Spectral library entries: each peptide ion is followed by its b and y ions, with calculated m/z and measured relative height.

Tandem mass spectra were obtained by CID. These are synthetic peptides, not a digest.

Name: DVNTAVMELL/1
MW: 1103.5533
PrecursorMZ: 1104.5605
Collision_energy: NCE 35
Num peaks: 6
501.23 2 b(5)+
600.30 11 b(6)+
731.34 8 b(7)+
860.38 31 b(8)+
890.47 1 y(8)+
973.47 100 b(9)+

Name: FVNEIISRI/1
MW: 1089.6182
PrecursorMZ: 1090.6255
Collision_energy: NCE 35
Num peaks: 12
361.19 7 b(3)+
375.24 7 y(3)+
488.32 34 y(4)+
490.23 30 b(4)+
601.40 66 y(5)+
603.31 37 b(5)+
716.40 16 b(6)+
730.45 9 y(6)+
803.43 5 b(7)+
844.49 6 y(7)+
943.56 7 y(8)+
959.53 100 b(8)+

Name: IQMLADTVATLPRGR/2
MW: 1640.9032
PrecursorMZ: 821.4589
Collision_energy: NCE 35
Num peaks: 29
242.15 5 b(2)+
373.19 9 b(3)+
385.74 3 y(7)++
435.27 3 y(8)++
486.27 100 b(4)+
543.31 9 y(10)++
557.31 4 b(5)+
578.83 4 y(11)++
598.38 7 y(5)+
635.37 4 y(12)++
672.34 10 b(6)+
699.43 10 y(6)+
700.89 18 y(13)++
705.89 3 b(13)++
734.40 3 b(14)++
764.92 6 y(14)++
770.46 15 y(7)+
773.39 4 b(7)+
869.53 6 y(8)+
872.45 4 b(8)+
943.49 2 b(9)+
970.58 45 y(9)+
1044.54 2 b(10)+
1085.61 7 y(10)+
1156.64 7 y(11)+
1157.62 3 b(11)+
1400.77 3 y(13)+
1410.78 3 b(13)+
1467.80 5 b(14)+

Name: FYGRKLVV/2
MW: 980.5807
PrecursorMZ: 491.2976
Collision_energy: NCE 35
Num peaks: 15
217.15 7 y(2)+
262.63 3 b(4)++
311.14 10 b(2)+
336.23 3 y(6)++
368.16 2 b(3)+
383.22 12 b(6)++
417.76 15 y(7)++
432.76 100 b(7)++
458.33 3 y(4)+
524.26 2 b(4)+
652.36 7 b(5)+
671.46 29 y(6)+
765.44 17 b(6)+
834.52 3 y(7)+
864.51 5 b(7)+

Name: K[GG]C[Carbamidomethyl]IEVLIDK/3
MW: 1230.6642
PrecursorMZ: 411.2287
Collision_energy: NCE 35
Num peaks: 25
147.11 10 y(1)+
188.12 3 y(3)++
202.09 2 b(2)++
244.66 55 y(4)++
258.63 8 b(3)++
262.14 20 y(2)+
294.19 40 y(5)++
323.15 39 b(4)++
358.71 18 y(6)++
372.69 51 b(5)++
375.22 100 y(3)+
403.18 36 b(2)+
415.26 6 y(7)++
429.23 69 b(6)++
485.77 11 b(7)++
488.31 73 y(4)+
495.27 6 y(8)++
516.26 12 b(3)+
543.29 5 b(8)++
587.38 53 y(5)+
645.30 31 b(4)+
716.42 13 y(6)+
744.37 30 b(5)+
829.50 2 y(7)+
857.45 3 b(6)+

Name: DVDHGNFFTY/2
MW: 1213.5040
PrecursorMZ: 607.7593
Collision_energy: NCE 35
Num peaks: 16
182.08 20 y(1)+
215.10 1 b(2)+
283.13 61 y(2)+
430.20 26 y(3)+
466.70 3 b(8)++
467.19 3 b(4)+
500.71 3 y(8)++
517.22 85 b(9)++
550.25 1 y(9)++
577.27 12 y(4)+
638.25 16 b(6)+
748.33 1 y(6)+
785.32 46 b(7)+
932.39 100 b(8)+
1000.42 5 y(8)+
1033.44 82 b(9)+

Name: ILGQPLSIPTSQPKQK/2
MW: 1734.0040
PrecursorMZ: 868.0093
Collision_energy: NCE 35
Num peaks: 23
412.26 7 b(4)+
500.32 17 y(4)+
509.31 3 b(5)+
622.39 3 b(6)+
662.39 38 y(12)++
709.42 7 b(7)+
715.41 4 y(6)+
726.41 1 y(13)++
754.93 34 y(14)++
794.96 4 b(15)++
811.47 7 y(15)++
816.46 3 y(7)+
822.51 24 b(8)+
913.51 100 y(8)+
1020.61 2 b(10)+
1026.59 12 y(9)+
1107.64 1 b(11)+
1113.63 15 y(10)+
1226.71 3 y(11)+
1235.70 6 b(12)+
1323.76 67 y(12)+
1460.85 2 b(14)+
1508.84 3 y(14)+

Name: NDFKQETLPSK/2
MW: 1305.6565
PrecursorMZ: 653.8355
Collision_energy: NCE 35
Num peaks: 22
230.08 3 b(2)+
234.14 4 y(2)+
331.20 53 y(3)+
377.15 17 b(3)+
444.28 10 y(4)+
465.77 6 y(8)++
488.74 3 b(8)++
505.24 2 b(4)+
539.30 100 y(9)++
545.33 15 y(5)+
580.78 1 b(10)++
596.81 12 y(10)++
633.30 7 b(5)+
674.37 14 y(6)+
762.34 8 b(6)+
802.43 43 y(7)+
863.39 5 b(7)+
930.53 24 y(8)+
976.47 35 b(8)+
1073.53 2 b(9)+
1077.59 8 y(9)+
1160.56 3 b(10)+